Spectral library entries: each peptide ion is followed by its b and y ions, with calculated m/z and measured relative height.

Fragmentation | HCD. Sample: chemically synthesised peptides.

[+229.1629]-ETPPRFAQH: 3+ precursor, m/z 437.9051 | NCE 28
> 578.82 100 [b8 2+];
> 156.08 69 [y1];
> 514.79 12 [b7 2+];
> 460.26 9 [b2];
> 405.74 5 [b5 2+];
> 557.31 4 [b3];
> 359.21 3 [b1];
> 426.73 2 [y7 2+];
> 477.25 2 [y8 2+];
> 479.27 2 [b6 2+];
> 502.24 2 [y4];
> 852.45 2 [y7];
> 755.39 1 [y6]

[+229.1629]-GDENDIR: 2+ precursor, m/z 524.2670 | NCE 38
> 288.20 100 [y2];
> 760.33 69 [b5];
> 175.12 17 [y1];
> 761.34 17 [y6];
> 402.22 10 [b2];
> 646.32 7 [y5];
> 645.30 6 [b4];
> 531.26 5 [b3];
> 287.19 2 [b1];
> 517.27 2 [y4];
> 873.42 2 [b6];
> 403.23 1 [y3]

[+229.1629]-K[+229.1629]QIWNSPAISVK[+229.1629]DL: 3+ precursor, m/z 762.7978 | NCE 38
> 564.85 100 [b5 2+];
> 790.49 69 [y5];
> 608.37 65 [b6 2+];
> 414.79 62 [b3 2+];
> 358.25 50 [b2 2+];
> 507.83 43 [b4 2+];
> 604.39 41 [y3];
> 1071.66 40 [y8];
> 692.41 36 [b8 2+];
> 903.57 24 [y6];
> 703.46 20 [y4];
> 715.49 19 [b2];
> 974.61 17 [y7];
> 828.57 16 [b3];
> 1128.69 16 [b5];
> 587.43 15 [b1];
> 1158.69 13 [y9];
> 748.95 9 [b9 2+];
> 1215.72 9 [b6];
> 1272.74 9 [y10];
> 792.47 8 [b10 2+];
> 294.22 7 [b1 2+];
> 1014.65 6 [b4];
> 656.89 4 [b7 2+];
> 536.33 3 [y8 2+];
> 1383.81 3 [b8];
> 1458.82 3 [y11]

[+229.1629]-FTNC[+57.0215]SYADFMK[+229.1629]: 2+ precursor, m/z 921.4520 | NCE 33
> 654.38 100 [y3];
> 376.28 62 [y1];
> 1188.52 52 [b8];
> 377.24 49 [b1];
> 840.45 29 [y5];
> 478.29 27 [b2];
> 507.32 24 [y2];
> 839.39 23 [b5];
> 592.33 20 [b3];
> 769.41 20 [y4];
> 752.36 18 [b4];
> 1002.46 18 [b6];
> 1465.67 18 [y10];
> 1335.59 14 [b9];
> 1090.54 13 [y7];
> 1364.62 8 [y9]

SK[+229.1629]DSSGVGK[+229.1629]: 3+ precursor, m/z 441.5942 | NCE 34
> 433.30 100 [y2];
> 589.39 17 [y4];
> 560.32 16 [b3];
> 791.41 15 [b6];
> 445.30 11 [b2];
> 376.28 9 [y1];
> 532.37 9 [y3];
> 647.36 6 [b4];
> 676.42 6 [y5];
> 734.39 6 [b5];
> 266.69 3 [y3 2+];
> 280.67 2 [b3 2+];
> 223.15 1 [b2 2+];
> 324.18 1 [b4 2+]

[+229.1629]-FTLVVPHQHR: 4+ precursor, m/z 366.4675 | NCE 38
> 377.24 100 [b1];
> 478.29 94 [b2];
> 289.15 85 [y4 2+];
> 440.24 73 [y3];
> 337.68 58 [y5 2+];
> 175.12 49 [y1];
> 577.30 49 [y4];
> 674.35 45 [y5];
> 312.18 28 [y2];
> 591.37 23 [b3];
> 690.44 4 [b4];
> 387.21 2 [y6 2+];
> 773.42 1 [y6]

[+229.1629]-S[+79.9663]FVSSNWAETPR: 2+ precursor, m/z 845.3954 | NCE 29
> 373.22 100 [y3];
> 397.17 98 [b1];
> 1047.49 78 [y9];
> 272.17 76 [y2];
> 1293.62 61 [y11];
> 643.31 55 [b3];
> 1146.55 36 [y10];
> 960.45 35 [y8];
> 573.30 29 [y5];
> 175.12 26 [y1];
> 759.38 22 [y6];
> 873.42 19 [y7];
> 502.26 18 [y4];
> 931.41 18 [b6];
> 1317.57 17 [b9];
> 1117.49 12 [b7];
> 1188.53 7 [b8];
> 544.24 5 [b2];
> 730.34 5 [b4]

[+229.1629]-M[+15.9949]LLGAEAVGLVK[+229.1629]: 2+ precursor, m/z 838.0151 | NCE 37
> 376.28 100 [y1];
> 645.45 80 [y4];
> 475.34 46 [y2];
> 1072.66 44 [y9];
> 377.21 34 [b1];
> 815.56 33 [y6];
> 744.52 32 [y5];
> 490.29 23 [b2];
> 944.60 20 [y7];
> 1185.74 20 [y10];
> 588.43 16 [y3];
> 603.37 16 [b3];
> 1015.63 13 [y8];
> 1298.82 12 [y11];
> 860.47 10 [b6];
> 931.51 10 [b7];
> 660.40 7 [b4];
> 731.43 7 [b5];
> 1030.58 6 [b8];
> 1087.60 6 [b9];
> 1200.69 3 [b10]

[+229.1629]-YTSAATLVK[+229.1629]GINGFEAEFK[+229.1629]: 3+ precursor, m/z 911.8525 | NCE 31
> 376.28 100 [y1];
> 697.43 80 [b9 2+];
> 782.48 80 [b11 2+];
> 839.50 80 [b12 2+];
> 849.48 60 [y11 2+];
> 1006.09 60 [y14 2+];
> 1106.11 60 [b17 2+];
> 1170.60 60 [y8];
> 1171.16 60 [y18 2+];
> 1340.70 60 [y10];
> 393.23 40 [b1];
> 523.34 40 [y2];
> 652.39 40 [y3];
> 723.42 40 [y4];
> 725.94 40 [b10 2+];
> 899.02 40 [y12 2+];
> 937.52 40 [b7];
> 1036.59 40 [b8];
> 1041.60 40 [y15 2+];
> 1056.56 40 [y7];
> 1120.64 40 [y17 2+];
> 494.28 20 [b2];
> 824.44 20 [b6];
> 941.55 20 [b14 2+];
> 955.56 20 [y13 2+]

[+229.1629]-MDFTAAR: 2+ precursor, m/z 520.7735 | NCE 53
> 476.24 100 [b2];
> 175.12 59 [y1];
> 623.31 24 [b3];
> 361.21 14 [b1];
> 565.31 14 [y5];
> 680.34 10 [y6];
> 724.35 8 [b4];
> 317.19 6 [y3];
> 246.16 5 [y2];
> 418.24 5 [y4]

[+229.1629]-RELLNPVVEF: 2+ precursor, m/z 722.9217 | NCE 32
> 526.33 100 [b7 2+];
> 476.79 72 [b6 2+];
> 575.86 55 [b8 2+];
> 640.38 52 [b9 2+];
> 855.52 28 [b5];
> 428.27 23 [b5 2+];
> 1051.65 17 [b7];
> 1150.71 11 [b8];
> 741.48 5 [b4];
> 166.09 4 [y1];
> 590.32 4 [y5];
> 295.13 2 [y2];
> 394.20 2 [y3];
> 515.31 2 [b2];
> 628.40 2 [b3];
> 952.58 2 [b6];
> 1279.76 2 [b9];
> 386.27 1 [b1]

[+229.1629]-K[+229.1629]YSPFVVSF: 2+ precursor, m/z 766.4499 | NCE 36
> 541.33 100 [b5 2+];
> 590.86 64 [b6 2+];
> 640.39 17 [b7 2+];
> 1081.64 11 [b5];
> 253.12 8 [y2];
> 587.43 6 [b1];
> 837.52 6 [b3];
> 1180.71 6 [b6];
> 166.09 5 [y1];
> 683.91 5 [b8 2+];
> 750.49 4 [b2];
> 467.79 3 [b4 2+];
> 1279.78 1 [b7]